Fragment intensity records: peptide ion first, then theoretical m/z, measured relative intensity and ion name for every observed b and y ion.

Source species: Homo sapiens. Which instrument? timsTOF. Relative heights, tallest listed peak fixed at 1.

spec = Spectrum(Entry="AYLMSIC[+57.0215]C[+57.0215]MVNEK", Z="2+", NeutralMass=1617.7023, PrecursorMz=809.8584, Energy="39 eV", peaks=[(235.108,0.293,"b2"),(348.192,0.119,"b3"),(390.198,0.324,"y3"),(479.232,0.189,"b4"),(489.267,0.218,"y4"),(566.264,0.205,"b5"),(620.307,0.332,"y5"),(679.348,0.104,"b6"),(780.338,0.334,"y6"),(839.379,0.181,"b7"),(940.369,0.425,"y7"),(1053.453,0.148,"y8"),(1140.485,1.000,"y9"),(1229.519,0.088,"b10"),(1271.525,0.153,"y10"),(1343.562,0.155,"b11"),(1384.609,0.122,"y11")])

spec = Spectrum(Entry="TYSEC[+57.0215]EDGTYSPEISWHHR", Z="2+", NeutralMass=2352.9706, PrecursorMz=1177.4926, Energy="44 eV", peaks=[(722.348,1.000,"y5"),(835.432,0.351,"y6"),(885.293,0.624,"b7"),(1061.528,0.455,"y8"),(1469.692,0.364,"y12")])

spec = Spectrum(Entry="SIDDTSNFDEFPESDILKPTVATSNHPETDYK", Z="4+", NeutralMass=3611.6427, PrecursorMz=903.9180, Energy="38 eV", peaks=[(310.176,0.383,"y2"),(316.150,0.332,"b3"),(431.177,0.548,"b4"),(532.225,0.234,"b5"),(619.257,0.343,"b6"),(733.300,0.548,"b7"),(752.346,0.354,"y6"),(780.370,0.509,"y14^2+"),(844.418,0.520,"y15^2+"),(880.368,0.309,"b8"),(1058.531,0.240,"y19^2+"),(1171.579,1.000,"y21^2+"),(1245.113,0.223,"y22^2+"),(1367.148,0.588,"y24^2+")])

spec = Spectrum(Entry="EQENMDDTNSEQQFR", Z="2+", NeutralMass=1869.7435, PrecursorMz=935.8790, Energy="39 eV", peaks=[(322.187,0.652,"y2"),(450.246,0.644,"y3"),(578.305,0.530,"y4"),(632.234,0.904,"b5"),(707.347,0.774,"y5"),(747.261,0.469,"b6"),(794.379,1.000,"y6"),(908.422,0.522,"y7"),(1009.470,0.583,"y8"),(1124.497,0.644,"y9"),(1164.411,0.652,"b10"),(1239.524,0.339,"y10"),(1293.454,0.487,"b11"),(1484.607,0.322,"y12")])

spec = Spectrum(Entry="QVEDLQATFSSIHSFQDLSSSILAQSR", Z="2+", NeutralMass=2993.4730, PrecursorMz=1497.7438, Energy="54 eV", peaks=[(390.210,0.541,"y3"),(461.247,1.000,"y4"),(774.447,0.757,"y7"),(784.384,0.432,"b7"),(1061.595,0.387,"y10")])

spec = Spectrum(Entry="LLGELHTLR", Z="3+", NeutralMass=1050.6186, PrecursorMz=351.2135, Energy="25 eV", peaks=[(263.658,0.932,"y4^2+"),(288.203,1.000,"y2"),(389.251,0.811,"y3"),(413.233,0.788,"y7^2+"),(413.239,0.871,"b4"),(526.310,0.697,"y4"),(526.324,0.424,"b5"),(639.394,0.636,"y5"),(768.436,0.773,"y6"),(825.458,0.530,"y7"),(938.542,0.159,"y8")])

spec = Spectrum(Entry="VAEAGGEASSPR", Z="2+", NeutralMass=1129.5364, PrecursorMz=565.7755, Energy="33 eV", peaks=[(272.172,0.112,"y2"),(300.155,0.134,"b3"),(359.204,0.061,"y3"),(371.193,0.365,"b4"),(428.214,0.121,"b5"),(446.236,0.439,"y4"),(517.273,0.315,"y5"),(614.278,0.055,"b7"),(646.315,0.069,"y6"),(685.315,0.169,"b8"),(703.337,0.532,"y7"),(760.358,1.000,"y8"),(831.396,0.958,"y9"),(960.438,0.226,"y10"),(1031.475,0.163,"y11")])

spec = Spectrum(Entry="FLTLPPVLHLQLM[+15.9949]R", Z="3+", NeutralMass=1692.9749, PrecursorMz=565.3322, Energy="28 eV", peaks=[(362.207,0.276,"b3"),(407.224,0.226,"y6^2+"),(435.238,0.366,"y3"),(475.292,0.448,"b4"),(513.300,0.379,"y8^2+"),(561.826,0.502,"y9^2+"),(563.297,0.181,"y4"),(610.353,1.000,"y10^2+"),(666.895,0.300,"y11^2+"),(676.381,0.296,"y5"),(717.419,0.942,"y12^2+"),(773.961,0.440,"y13^2+"),(813.440,0.346,"y6"),(926.524,0.239,"y7"),(1025.592,0.214,"y8"),(1122.645,0.115,"y9"),(1219.698,0.346,"y10")])

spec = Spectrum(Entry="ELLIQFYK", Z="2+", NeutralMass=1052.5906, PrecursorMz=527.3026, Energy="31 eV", peaks=[(243.134,0.147,"b2"),(310.176,0.098,"y2"),(356.218,0.111,"b3"),(457.245,0.428,"y3"),(585.303,0.638,"y4"),(698.387,1.000,"y5"),(811.471,0.357,"y6"),(924.555,0.060,"y7")])

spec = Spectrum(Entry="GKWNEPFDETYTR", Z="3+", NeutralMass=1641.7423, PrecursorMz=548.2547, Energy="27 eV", peaks=[(220.119,0.449,"y3^2+"),(276.167,0.195,"y2"),(356.674,0.315,"b6^2+"),(372.203,0.211,"b3"),(439.230,0.666,"y3"),(486.246,0.096,"b4"),(487.722,0.359,"b8^2+"),(514.738,0.447,"y8^2+"),(540.278,1.000,"y4"),(552.243,0.131,"b9^2+"),(602.767,0.214,"b10^2+"),(615.289,0.340,"b5"),(669.320,0.589,"y5"),(712.341,0.099,"b6"),(784.347,0.857,"y6"),(859.410,0.249,"b7"),(931.416,0.323,"y7"),(974.437,0.079,"b8"),(1028.468,0.230,"y8"),(1103.479,0.112,"b9"),(1204.527,0.148,"b10"),(1271.554,0.082,"y10")])

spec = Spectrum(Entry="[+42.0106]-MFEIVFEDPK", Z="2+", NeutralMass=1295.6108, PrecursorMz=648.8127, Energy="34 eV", peaks=[(244.166,0.403,"y2"),(321.127,0.795,"b2"),(359.193,0.591,"y3"),(450.169,0.330,"b3"),(488.235,0.449,"y4"),(563.253,0.432,"b4"),(635.304,0.926,"y5"),(662.322,0.312,"b5"),(734.372,1.000,"y6"),(809.390,0.545,"b6"),(847.456,0.420,"y7"),(976.499,0.449,"y8"),(1053.460,0.239,"b8"),(1123.567,0.398,"y9")])

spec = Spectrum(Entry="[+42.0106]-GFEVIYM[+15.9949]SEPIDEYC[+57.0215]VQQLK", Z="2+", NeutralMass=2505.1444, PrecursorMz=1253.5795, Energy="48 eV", peaks=[(376.150,1.000,"b3"),(516.314,0.452,"y4"),(615.382,1.000,"y5"),(775.413,0.827,"y6"),(938.476,0.827,"y7"),(1114.476,0.414,"b9"),(1182.546,0.692,"y9"),(1392.683,0.760,"y11")])

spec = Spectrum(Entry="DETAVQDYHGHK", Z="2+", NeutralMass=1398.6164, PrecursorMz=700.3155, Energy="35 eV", peaks=[(245.077,0.879,"b2"),(341.193,0.452,"y3"),(346.124,0.895,"b3"),(417.162,0.541,"b4"),(478.252,0.339,"y4"),(516.230,0.726,"b5"),(641.315,0.266,"y5"),(644.289,0.621,"b6"),(756.342,0.363,"y6"),(759.316,0.355,"b7"),(884.401,0.895,"y7"),(922.379,0.887,"b8"),(983.469,1.000,"y8"),(1054.506,0.798,"y9"),(1059.438,0.436,"b9"),(1116.459,0.791,"b10"),(1155.554,0.298,"y10"),(1253.518,0.500,"b11"),(1284.597,0.266,"y11")])

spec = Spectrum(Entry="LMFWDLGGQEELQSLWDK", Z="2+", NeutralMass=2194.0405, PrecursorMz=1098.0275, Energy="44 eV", peaks=[(448.219,0.408,"y3"),(578.280,0.408,"b4"),(648.335,0.497,"y5"),(693.307,0.224,"b5"),(776.394,0.469,"y6"),(806.391,0.299,"b6"),(889.478,0.694,"y7"),(920.433,0.469,"b8"),(1018.520,1.000,"y8"),(1147.563,0.592,"y9"),(1389.664,0.252,"y12"),(1617.776,0.367,"y14")])